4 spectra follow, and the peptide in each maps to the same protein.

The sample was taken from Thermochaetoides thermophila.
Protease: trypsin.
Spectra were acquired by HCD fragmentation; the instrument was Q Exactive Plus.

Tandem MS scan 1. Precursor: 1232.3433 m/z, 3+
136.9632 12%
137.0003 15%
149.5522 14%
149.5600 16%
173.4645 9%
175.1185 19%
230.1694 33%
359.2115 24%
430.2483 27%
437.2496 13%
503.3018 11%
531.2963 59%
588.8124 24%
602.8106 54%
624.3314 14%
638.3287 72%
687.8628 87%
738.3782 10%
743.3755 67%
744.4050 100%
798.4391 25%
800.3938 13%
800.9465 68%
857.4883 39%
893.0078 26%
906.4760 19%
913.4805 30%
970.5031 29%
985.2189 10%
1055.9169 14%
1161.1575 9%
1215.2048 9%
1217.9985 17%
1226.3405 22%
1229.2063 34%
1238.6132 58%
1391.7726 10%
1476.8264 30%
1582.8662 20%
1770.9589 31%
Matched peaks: {"175.1185": "y1", "437.2496": "y3", "738.3782": "y6", "1238.6132": "y10", "798.4391": "y11^2", "906.4760": "y13^2", "1161.1575": "y18^2", "1391.7726": "y23^2", "1476.8264": "y25^2", "1582.8662": "y27^2", "359.2115": "b1", "430.2483": "b2", "531.2963": "b3", "743.3755": "b5", "800.3938": "b6", "913.4805": "b7", "970.5031": "b8", "602.8106": "b10^2", "638.3287": "b11^2", "687.8628": "b12^2", "744.4050": "b13^2", "800.9465": "b14^2", "857.4883": "b15^2", "893.0078": "b16^2", "1229.2063": "b20^2", "503.3018": "a3", "1226.3405": "precursor-H2O^3", "230.1694": "cleaved tag"}
Assignment: [TMT6plex]-EATPDGLGPHAVLLLAVSEK[TMT6plex]PFQQATEYVR, confident

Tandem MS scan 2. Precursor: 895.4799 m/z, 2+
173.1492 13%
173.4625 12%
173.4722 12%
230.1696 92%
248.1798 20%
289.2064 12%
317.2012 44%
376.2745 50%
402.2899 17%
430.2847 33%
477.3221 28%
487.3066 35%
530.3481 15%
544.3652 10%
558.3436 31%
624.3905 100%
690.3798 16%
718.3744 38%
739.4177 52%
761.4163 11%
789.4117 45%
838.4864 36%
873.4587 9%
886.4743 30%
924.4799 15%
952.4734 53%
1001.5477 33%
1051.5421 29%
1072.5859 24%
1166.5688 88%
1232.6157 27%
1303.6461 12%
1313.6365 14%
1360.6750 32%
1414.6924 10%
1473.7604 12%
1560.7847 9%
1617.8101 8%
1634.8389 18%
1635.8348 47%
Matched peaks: {"376.2745": "y1", "477.3221": "y2", "624.3905": "y3", "739.4177": "y4", "838.4864": "y5", "1001.5477": "y6", "1072.5859": "y7", "1232.6157": "y8", "1303.6461": "y9", "1360.6750": "y10", "1473.7604": "y11", "317.2012": "b1", "430.2847": "b2", "487.3066": "b3", "558.3436": "b4", "718.3744": "b5", "789.4117": "b6", "952.4734": "b7", "1051.5421": "b8", "1166.5688": "b9", "1313.6365": "b10", "1414.6924": "b11", "289.2064": "a1", "402.2899": "a2", "530.3481": "a4", "690.3798": "a5", "761.4163": "a6", "924.4799": "a7", "886.4743": "precursor-H2O^2", "230.1696": "cleaved tag"}
Assignment: [TMT6plex]-SLGAC[Carbamidomethyl]AYVDFTK[TMT6plex], confident

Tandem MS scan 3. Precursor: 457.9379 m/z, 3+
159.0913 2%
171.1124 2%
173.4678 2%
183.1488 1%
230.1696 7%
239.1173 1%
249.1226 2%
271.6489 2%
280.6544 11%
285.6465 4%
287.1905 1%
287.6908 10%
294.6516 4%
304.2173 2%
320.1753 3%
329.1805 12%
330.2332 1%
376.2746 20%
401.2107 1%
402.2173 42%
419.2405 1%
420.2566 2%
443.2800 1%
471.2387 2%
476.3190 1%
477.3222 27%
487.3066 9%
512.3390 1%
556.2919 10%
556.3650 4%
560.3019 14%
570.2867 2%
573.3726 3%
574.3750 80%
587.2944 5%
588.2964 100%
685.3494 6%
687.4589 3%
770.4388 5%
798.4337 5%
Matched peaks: {"376.2746": "y1", "477.3222": "y2", "574.3750": "y3", "287.6908": "y3^2", "687.4589": "y4", "287.1905": "b1", "402.2173": "b2", "588.2964": "b3", "685.3494": "b4", "798.4337": "b5", "556.3650": "y3-H2O", "570.2867": "b3-H2O", "560.3019": "a3", "770.4388": "a5", "159.0913": "immonium W", "230.1696": "cleaved tag"}
Assignment: [TMT6plex]-GDWPLPTK[TMT6plex], confident

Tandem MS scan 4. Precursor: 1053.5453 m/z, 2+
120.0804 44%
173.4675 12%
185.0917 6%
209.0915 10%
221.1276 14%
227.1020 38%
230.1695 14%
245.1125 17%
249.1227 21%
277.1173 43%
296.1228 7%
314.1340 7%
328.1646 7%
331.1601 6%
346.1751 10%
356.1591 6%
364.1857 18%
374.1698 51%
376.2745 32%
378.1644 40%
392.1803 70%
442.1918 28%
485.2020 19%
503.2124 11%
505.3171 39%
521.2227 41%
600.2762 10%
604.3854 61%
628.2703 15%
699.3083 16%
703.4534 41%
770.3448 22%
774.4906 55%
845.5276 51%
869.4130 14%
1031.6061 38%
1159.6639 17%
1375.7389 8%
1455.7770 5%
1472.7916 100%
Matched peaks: {"376.2745": "y1", "505.3171": "y2", "604.3854": "y3", "703.4534": "y4", "774.4906": "y5", "845.5276": "y6", "1031.6061": "y7", "1159.6639": "y8", "1375.7389": "y10", "1472.7916": "y11", "245.1125": "b2", "392.1803": "b3", "521.2227": "b4", "1455.7770": "y11-NH3", "227.1020": "b2-H2O", "374.1698": "b3-H2O", "503.2124": "b4-H2O", "364.1857": "a3", "185.0917": "internal-PS", "221.1276": "internal-TF-CO", "249.1227": "internal-TF", "277.1173": "internal-FE", "296.1228": "internal-PSE-H2O", "314.1340": "internal-PSE", "378.1644": "internal-TFE", "442.1918": "internal-PSEQ", "628.2703": "internal-PSEQW", "699.3083": "internal-PSEQWA", "120.0804": "immonium F", "230.1695": "cleaved tag"}
Assignment: [Acetyl]-TTFEIPSEQWAAVVEK[TMT6plex], confident

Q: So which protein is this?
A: alcohol dehydrogenase (CTHT_0004620, G0RXX4, Chaetomium thermophilum).

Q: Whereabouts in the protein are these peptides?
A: TTFEIPSEQWAAVVEK (2-17), GDWPLPTK (56-63), SLGACAYVDFTK (216-227), EATPDGLGPHAVLLLAVSEKPFQQATEYVR (237-266).

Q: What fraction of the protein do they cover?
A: The peptides include 66 of the 353 residues of the protein (19%).